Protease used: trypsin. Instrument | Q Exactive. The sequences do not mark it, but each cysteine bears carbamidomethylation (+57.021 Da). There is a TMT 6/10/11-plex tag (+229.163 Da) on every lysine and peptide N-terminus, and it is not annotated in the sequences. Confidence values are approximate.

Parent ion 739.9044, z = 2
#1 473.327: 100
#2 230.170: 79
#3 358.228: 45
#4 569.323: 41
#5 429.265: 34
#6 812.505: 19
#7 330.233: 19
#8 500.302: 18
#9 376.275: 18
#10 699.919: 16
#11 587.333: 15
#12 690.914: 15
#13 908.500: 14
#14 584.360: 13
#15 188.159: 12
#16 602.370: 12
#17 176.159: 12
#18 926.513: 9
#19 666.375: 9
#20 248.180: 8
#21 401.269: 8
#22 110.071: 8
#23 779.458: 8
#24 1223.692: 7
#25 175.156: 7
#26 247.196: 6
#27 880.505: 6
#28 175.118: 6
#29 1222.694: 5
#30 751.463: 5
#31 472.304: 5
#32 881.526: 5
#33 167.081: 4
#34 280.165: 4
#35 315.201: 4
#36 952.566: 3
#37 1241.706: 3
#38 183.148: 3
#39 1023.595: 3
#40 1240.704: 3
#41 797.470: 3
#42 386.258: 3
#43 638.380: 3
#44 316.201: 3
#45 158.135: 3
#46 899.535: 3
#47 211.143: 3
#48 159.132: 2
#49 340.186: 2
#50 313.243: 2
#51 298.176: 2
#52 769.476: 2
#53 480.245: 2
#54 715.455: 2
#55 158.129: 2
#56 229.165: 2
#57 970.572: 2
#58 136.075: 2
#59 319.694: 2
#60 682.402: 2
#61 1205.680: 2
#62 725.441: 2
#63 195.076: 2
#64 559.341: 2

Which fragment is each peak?
y1 +K = 376.275, y2 +P = 473.327, y3 +E = 602.370, y4 +L = 715.455, y5 +P = 812.505, b1 +Q = 358.228, b2 +A = 429.265, b3 +A = 500.302, y3-H2O = 584.360, y6-H3PO4 = 881.526, y7-H3PO4 = 952.566, y8-H3PO4 = 1023.595, b4-H3PO4 = 569.323, b5-H3PO4 = 666.375, b6-H3PO4 = 779.458, b7-H3PO4 = 908.500, a1 = 330.233, a2 = 401.269, a3 = 472.304, prec-H3PO4++ = 690.914, int PL-CO = 183.148, int PL = 211.143, int PLE = 340.186, cleaved tag = 230.170

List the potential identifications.
- QAAS(+79.97)PLEPK, 0.99